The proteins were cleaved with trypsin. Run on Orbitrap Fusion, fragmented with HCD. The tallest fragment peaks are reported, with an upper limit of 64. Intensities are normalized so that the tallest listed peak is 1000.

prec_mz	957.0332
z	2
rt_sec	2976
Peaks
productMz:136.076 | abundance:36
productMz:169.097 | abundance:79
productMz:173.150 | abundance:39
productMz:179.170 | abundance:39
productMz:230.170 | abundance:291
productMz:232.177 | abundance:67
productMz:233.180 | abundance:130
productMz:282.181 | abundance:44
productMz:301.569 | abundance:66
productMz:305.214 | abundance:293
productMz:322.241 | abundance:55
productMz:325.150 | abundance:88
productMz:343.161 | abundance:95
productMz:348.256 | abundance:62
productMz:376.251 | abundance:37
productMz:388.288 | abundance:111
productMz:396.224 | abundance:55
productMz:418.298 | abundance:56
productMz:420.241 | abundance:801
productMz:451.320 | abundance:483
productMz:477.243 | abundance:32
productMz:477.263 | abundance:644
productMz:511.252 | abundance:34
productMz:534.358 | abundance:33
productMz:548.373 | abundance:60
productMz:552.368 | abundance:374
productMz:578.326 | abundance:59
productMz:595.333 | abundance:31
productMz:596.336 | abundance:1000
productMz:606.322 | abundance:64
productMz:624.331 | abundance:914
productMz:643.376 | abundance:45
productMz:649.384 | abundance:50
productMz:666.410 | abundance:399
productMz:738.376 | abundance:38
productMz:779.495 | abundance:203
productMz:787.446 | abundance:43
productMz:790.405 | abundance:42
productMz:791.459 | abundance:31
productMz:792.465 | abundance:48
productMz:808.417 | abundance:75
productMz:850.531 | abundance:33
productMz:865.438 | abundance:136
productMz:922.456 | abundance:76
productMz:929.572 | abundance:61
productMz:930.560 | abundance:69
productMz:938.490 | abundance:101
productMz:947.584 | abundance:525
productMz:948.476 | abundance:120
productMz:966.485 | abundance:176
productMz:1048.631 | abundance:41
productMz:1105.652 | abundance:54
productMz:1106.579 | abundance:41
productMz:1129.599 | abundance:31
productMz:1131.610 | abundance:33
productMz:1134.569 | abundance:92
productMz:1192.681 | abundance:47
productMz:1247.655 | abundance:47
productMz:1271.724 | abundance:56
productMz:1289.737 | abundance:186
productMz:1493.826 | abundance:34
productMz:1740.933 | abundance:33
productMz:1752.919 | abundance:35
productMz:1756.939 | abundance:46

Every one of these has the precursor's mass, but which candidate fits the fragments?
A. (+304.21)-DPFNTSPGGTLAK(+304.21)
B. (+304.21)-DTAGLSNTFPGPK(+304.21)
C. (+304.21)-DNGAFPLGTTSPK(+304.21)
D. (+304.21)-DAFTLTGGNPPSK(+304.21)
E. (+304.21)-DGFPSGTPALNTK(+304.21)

Answer: E
Matched b and y ions per candidate: 6 for A, 4 for B, 4 for C, 3 for D and 19 for E.

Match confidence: secure
Interpreted peaks: [(169.097, "int. PA"), (282.181, "int. PAL"), (305.214, "cleaved tag"), (343.161, "int. PSGT"), (396.224, "int. PALN"), (420.241, "b1"), (451.320, "y1"), (477.263, "b2"), (511.252, "int. PSGTPA"), (534.358, "y2-H2O"), (552.368, "y2"), (596.336, "a3"), (606.322, "b3-H2O"), (624.331, "b3"), (649.384, "y3-NH3"), (666.410, "y3"), (779.495, "y4"), (790.405, "b5-H2O"), (808.417, "b5"), (850.531, "y5"), (865.438, "b6"), (929.572, "y6-H2O"), (930.560, "y6-NH3"), (938.490, "a7"), (947.584, "y6"), (948.476, "b7-H2O"), (966.485, "b7"), (1048.631, "y7"), (1105.652, "y8"), (1106.579, "a9"), (1134.569, "b9"), (1192.681, "y9"), (1247.655, "b10"), (1271.724, "y10-H2O"), (1289.737, "y10"), (1493.826, "y12")]